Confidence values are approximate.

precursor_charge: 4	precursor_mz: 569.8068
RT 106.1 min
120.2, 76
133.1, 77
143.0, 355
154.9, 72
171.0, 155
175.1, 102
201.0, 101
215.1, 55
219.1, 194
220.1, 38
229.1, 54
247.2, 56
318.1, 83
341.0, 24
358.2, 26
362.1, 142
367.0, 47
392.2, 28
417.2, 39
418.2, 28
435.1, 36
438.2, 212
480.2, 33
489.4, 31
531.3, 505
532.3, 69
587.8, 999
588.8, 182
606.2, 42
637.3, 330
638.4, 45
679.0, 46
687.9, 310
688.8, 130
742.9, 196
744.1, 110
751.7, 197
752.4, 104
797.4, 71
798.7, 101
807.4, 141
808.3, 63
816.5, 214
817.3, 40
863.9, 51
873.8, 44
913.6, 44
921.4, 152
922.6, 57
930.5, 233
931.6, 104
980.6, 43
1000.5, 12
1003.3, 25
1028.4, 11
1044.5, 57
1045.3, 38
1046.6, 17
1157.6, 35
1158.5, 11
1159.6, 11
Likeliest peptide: AVFVDLEQTVIGEIRNGPYR
Match confidence: 99%
Runners-up: -
Modified residues: none
Monoisotopic mass: 2275.1961 Da
Precursor mass error: +0.9 ppm
Bonds covered: 13 of 19
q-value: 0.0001
Peak assignments: 120.2 = imm(F), 143.0 = a_2, 171.0 = b_2, 175.1 = y_1, 318.1 = b_3, 435.1 = y_3, 438.2 = y_7^2, 531.3 = y_9^2, 587.8 = y_10^2, 606.2 = y_5, 637.3 = y_11^2 or b_12^2, 679.0 = y_12-H2O^2, 687.9 = y_12^2, 742.9 = y_13-H2O^2, 751.7 = y_13^2, 807.4 = y_14-H2O^2, 816.5 = y_14^2, 863.9 = y_15-H2O^2, 921.4 = b_17^2 or y_16-H2O^2, 930.5 = y_16^2, 1003.3 = b_9, 1157.6 = y_10-NH3, 1158.5 = y_10-NH3 isotope

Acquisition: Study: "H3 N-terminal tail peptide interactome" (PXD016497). This one is from Xenopus laevis. The sample: material: egg extract; extract: biotinylated H3.3 N-terminal tail peptide pull-down, streptavidin beads. The peptides result from digestion with trypsin. Instrument and fragmentation method: Orbitrap Fusion, HCD. Expect fragment mass errors of up to 0.5 m/z.